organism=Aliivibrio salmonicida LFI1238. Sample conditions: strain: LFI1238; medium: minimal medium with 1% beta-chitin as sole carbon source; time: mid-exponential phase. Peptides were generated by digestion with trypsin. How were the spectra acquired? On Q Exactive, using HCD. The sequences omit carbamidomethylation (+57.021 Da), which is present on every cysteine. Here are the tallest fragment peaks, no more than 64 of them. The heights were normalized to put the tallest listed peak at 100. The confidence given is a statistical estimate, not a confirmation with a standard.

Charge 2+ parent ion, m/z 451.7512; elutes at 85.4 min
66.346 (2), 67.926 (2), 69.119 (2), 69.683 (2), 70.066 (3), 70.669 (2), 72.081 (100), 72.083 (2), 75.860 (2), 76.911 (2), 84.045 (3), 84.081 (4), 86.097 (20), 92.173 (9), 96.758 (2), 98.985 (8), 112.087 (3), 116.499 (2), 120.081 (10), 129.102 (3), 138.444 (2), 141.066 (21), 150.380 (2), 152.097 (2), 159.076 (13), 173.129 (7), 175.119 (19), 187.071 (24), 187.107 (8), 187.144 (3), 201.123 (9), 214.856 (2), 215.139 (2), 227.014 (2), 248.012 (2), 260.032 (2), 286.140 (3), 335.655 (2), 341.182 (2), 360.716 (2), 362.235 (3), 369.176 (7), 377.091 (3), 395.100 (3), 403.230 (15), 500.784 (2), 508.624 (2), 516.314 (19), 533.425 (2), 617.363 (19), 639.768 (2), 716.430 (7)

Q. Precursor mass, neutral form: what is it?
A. 901.488 Da [(m/z − 1.00728) × 2].

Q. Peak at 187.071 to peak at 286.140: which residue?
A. gap=99.069; residue=valine (V); residue mass=99.068

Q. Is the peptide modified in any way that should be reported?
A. No, none to report.

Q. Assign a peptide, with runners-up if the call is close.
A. ADVTILDR (0.99)

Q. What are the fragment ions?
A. 72.081 = imm. V | 86.097 = imm. L/I | 112.087 = imm. R-NH3 | 159.076 = a2 | 173.129 = internal-VT-CO | 175.119 = y1 | 187.071 = b2 | 187.144 = internal-TI-CO | 201.123 = internal-VT | 215.139 = internal-TI | 286.140 = b3 | 369.176 = b4-H2O | 403.230 = y3 | 516.314 = y4 | 617.363 = y5 | 716.430 = y6

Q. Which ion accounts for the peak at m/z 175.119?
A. Ion: y1. m/z: 175.119. Corresponds to the last residue (R), charge 1+.

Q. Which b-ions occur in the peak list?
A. b2 and b3.

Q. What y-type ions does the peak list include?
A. y1, y3, y4, y5 and y6.

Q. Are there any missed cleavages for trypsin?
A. No site was missed.